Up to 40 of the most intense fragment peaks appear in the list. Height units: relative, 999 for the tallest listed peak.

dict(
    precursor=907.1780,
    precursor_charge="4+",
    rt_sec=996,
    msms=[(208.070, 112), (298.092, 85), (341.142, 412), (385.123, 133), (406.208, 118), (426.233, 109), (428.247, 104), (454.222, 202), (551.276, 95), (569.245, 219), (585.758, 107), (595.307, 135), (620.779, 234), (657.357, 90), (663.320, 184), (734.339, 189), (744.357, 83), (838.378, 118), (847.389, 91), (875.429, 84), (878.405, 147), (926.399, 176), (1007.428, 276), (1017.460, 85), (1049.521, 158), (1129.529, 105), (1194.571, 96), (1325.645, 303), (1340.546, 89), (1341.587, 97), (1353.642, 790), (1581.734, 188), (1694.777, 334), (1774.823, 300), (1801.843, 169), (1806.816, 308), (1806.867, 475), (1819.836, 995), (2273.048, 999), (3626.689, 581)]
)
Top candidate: SHC(+57.02)IAEVEKDAIPENLPPLTADFAEDK(+114.03)DVC(+57.02)K
P(correct): 0.40
Measured neutral mass: 3624.683 Da
Peak identities: 298.092 internal HC(+57.02); 341.142 internal PEN; 385.123 b(3); 406.208 y(3); 428.247 internal KDAI; 551.276 internal PENLP; 569.245 b(5); 595.307 internal PPLTAD; 620.779 b(11)++; 838.378 b(15)-H2O++; 847.389 b(15)++; 926.399 b(8); 1007.428 y(7); 1325.645 a(12); 1340.546 y(10); 1353.642 b(12); 1801.843 y(15)-H2O; 1806.867 b(16); 1819.836 y(15); 2273.048 y(19)

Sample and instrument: The origin of the sample is Mus musculus. Sample details: material: zona pellucida from MII oocytes. Cleavage enzyme: trypsin.